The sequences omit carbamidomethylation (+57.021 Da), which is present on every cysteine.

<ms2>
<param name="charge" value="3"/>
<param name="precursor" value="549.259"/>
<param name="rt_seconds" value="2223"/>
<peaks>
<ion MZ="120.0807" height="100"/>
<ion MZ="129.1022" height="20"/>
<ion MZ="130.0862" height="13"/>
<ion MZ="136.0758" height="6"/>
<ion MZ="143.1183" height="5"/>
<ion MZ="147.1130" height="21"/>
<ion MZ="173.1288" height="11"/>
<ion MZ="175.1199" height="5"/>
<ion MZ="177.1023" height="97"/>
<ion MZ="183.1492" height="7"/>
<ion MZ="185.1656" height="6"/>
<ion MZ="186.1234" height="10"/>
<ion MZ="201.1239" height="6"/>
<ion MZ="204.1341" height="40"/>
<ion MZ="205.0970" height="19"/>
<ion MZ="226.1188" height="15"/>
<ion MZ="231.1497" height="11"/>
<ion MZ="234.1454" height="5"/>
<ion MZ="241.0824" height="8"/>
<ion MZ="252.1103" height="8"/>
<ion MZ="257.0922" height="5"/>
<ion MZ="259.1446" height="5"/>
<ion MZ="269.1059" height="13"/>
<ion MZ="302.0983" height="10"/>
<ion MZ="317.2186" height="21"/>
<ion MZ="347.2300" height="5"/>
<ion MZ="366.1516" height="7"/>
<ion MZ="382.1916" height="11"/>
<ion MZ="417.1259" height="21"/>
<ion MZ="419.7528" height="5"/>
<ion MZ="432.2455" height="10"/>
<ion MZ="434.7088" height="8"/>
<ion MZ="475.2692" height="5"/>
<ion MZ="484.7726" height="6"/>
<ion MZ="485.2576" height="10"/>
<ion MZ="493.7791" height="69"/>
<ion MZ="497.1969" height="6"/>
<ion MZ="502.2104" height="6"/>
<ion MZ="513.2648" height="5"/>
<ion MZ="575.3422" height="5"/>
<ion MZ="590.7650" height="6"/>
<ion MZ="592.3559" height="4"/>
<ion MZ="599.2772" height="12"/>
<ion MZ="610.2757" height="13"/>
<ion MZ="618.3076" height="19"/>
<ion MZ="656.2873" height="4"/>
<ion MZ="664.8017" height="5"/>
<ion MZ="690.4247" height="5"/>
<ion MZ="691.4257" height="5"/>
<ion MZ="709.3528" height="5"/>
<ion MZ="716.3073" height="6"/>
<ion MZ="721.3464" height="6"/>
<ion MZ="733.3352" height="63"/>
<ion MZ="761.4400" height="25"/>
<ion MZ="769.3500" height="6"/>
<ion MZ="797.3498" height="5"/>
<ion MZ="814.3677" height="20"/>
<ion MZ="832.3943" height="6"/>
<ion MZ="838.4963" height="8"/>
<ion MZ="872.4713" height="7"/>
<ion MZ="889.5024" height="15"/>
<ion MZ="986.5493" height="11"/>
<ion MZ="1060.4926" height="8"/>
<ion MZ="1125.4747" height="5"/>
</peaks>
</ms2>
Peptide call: GFLMHNNVDGEDIGK, 99%
Monoisotopic mass: 1644.7566 Da | Matched intensity: 62% | Bond coverage: 11 of 14 | Measured neutral mass: 1644.755 Da | Order taken from the database: G1-F2, G10-E11
Marked peaks: 147.11 y1; 204.13 y2; 317.22 y3; 432.25 y4; 618.31 y6; 733.34 y7; 1060.49 y10; 599.28 y11++; 664.80 y12++; 721.35 y13++; 205.10 b2; 814.37 b7; 129.10 y1-H2O; 130.09 y1-NH3; 186.12 y2-H2O; 716.31 y7-NH3; 590.77 y11-NH3++; 177.10 a2; 252.11 int. HN; 269.11 int. MH; 302.10 int. DGE; 366.15 int. HNN; 382.19 int. LMH; 417.13 int. DGED; 120.08 immonium F

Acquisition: Recorded for this sample: organism: Metallosphaera javensis; material: whole cells; treatment: none (host monoculture). Peptides were generated by digestion with trypsin. The instrument was Orbitrap Exploris 480, and the fragmentation method was HCD.